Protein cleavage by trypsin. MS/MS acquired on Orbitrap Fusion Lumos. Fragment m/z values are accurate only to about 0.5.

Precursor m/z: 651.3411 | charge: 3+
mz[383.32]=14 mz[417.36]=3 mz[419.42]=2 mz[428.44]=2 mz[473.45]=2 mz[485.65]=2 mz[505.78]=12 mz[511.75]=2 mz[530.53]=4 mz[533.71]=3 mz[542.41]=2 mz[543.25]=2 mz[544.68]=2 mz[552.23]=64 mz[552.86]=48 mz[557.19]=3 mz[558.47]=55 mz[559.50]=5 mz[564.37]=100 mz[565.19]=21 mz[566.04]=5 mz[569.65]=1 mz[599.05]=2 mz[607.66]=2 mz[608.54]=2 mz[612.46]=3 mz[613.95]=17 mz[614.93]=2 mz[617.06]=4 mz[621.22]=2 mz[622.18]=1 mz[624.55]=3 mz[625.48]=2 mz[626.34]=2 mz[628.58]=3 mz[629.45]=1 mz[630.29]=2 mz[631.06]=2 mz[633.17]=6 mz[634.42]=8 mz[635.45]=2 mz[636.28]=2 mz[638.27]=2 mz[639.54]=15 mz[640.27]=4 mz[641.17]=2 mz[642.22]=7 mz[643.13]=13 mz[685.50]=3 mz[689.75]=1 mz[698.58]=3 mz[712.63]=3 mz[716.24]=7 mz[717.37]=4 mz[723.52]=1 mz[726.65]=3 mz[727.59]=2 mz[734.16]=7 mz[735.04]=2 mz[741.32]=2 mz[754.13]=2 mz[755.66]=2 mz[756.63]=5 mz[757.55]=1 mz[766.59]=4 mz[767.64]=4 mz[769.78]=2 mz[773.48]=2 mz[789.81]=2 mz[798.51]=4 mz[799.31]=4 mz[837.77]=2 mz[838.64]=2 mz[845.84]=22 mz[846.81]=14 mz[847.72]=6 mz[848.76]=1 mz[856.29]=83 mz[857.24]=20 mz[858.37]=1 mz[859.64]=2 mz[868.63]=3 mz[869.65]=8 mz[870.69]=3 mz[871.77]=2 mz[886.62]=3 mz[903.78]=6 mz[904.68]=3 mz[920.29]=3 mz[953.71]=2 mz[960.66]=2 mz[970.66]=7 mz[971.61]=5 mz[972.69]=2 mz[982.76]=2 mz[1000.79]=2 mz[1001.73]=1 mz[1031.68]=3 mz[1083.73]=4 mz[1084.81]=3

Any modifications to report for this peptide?
No modifications to list.

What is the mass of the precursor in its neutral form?
Computed: 1951.001 Da. Method: (m/z − 1.00728) × 3.

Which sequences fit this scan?
LKDEAQALLDENSQLHK (0.99)

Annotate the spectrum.
* 612.46 = y5
* 856.29 = y15^2+
* 685.50 = b6
* 613.95 = b11^2+ or y16^3+